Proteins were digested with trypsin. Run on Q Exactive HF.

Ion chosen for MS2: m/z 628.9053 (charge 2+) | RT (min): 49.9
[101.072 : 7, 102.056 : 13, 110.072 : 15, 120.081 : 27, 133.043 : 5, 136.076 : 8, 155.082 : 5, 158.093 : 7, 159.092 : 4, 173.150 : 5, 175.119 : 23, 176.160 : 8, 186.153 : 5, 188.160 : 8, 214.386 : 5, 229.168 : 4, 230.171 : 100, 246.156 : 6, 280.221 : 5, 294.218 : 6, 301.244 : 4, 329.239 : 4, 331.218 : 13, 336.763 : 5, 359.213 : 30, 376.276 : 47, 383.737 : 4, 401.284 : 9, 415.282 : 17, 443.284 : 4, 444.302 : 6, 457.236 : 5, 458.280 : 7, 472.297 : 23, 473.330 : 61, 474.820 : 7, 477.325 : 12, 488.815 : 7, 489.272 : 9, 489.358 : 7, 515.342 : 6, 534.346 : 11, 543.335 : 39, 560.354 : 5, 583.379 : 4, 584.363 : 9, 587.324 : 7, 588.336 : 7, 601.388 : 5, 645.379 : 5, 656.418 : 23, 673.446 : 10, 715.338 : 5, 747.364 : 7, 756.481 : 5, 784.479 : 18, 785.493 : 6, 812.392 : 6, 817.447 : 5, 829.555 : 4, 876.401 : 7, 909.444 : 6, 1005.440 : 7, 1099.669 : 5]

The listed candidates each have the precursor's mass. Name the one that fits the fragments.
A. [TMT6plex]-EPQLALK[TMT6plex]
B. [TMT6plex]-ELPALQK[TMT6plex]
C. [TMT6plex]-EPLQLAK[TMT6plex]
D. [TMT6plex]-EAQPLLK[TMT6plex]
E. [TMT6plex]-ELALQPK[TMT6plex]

E. Matched b and y ion counts: 3 for A, 4 for B, 2 for C, 3 for D and 8 for E.

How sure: 0.99
Annotated peaks: 101.07 imm. Q; 102.06 imm. E; 230.17 intact tag; 331.22 a1; 359.21 b1; 376.28 y1; 444.30 a2; 472.30 b2; 473.33 y2; 515.34 a3; 543.34 b3; 583.38 y3-H2O; 584.36 y3-NH3; 601.39 y3; 656.42 b4; 756.48 a5; 784.48 b5